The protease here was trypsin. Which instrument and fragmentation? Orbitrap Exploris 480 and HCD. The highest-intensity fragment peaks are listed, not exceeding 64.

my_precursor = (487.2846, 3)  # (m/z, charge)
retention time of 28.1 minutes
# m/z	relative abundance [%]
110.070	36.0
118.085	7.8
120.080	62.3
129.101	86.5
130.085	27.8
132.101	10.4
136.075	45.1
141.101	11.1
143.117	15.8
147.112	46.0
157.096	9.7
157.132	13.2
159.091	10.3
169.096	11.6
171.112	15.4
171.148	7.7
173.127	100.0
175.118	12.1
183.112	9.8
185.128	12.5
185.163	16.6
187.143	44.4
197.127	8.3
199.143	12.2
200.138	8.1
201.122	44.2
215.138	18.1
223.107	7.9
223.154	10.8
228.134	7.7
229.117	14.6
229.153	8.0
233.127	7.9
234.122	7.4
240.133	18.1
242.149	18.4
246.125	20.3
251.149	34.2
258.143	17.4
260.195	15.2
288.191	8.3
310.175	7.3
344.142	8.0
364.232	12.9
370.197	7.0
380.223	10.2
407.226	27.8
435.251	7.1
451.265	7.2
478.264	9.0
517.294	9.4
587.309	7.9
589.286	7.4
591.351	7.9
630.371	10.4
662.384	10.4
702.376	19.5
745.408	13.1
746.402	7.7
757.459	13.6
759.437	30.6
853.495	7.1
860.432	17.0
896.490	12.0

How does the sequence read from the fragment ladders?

The precursor appears at m/z 487.2846 with charge 3+; its neutral mass is 1458.832 Da.

y ions, from the C-terminus, starting at water plus a proton (19.018):
y1 147.112: +128.094 = K
y2 310.175: +163.063 = Y
y3 407.226: +97.051 = P
y4 478.264: +71.038 = A
y5 591.351: +113.087 = L/I
y6 662.384: +71.033 = A
y7 759.437: +97.053 = P
y8 896.490: +137.053 = H
What remains between the final y ion and the whole peptide (MH+)? 563.35 = unidentified residues

From a start of one proton (1.007), the b ions read from the N-terminal end:
b2 201.122: +200.115 = possibly L/I + S, or T + V (order not shown)
b4 451.265: +250.143 = possibly H + L/I (order not shown)

The complement of y 896.490 lies 113.09 from b 451.265: L/I

Putting the steps together: {200.115}{250.143}LHPALAPYK. This is not a full sequence. Read L as L or I.

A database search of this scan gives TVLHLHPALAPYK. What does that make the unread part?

- TV: calculated 200.116, observed 200.115
- LH: calculated 250.143, observed 250.143
Peptide mass: 1458.835 Da (calculated).

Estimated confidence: 99%
Peak assignments:
a2	173.127
y1-H2O	129.101
y1	147.112
immonium Y	136.075
b2	201.122
immonium H	110.070
y7	759.437
y1-NH3	130.085
y3	407.226
internal-LHL	364.232
y8	896.490
y6	662.384
y11^2+	630.371
y7^2+	380.223
b2-H2O	183.112
y4	478.264
y5	591.351
y2	310.175
b4	451.265
b8^2+	435.251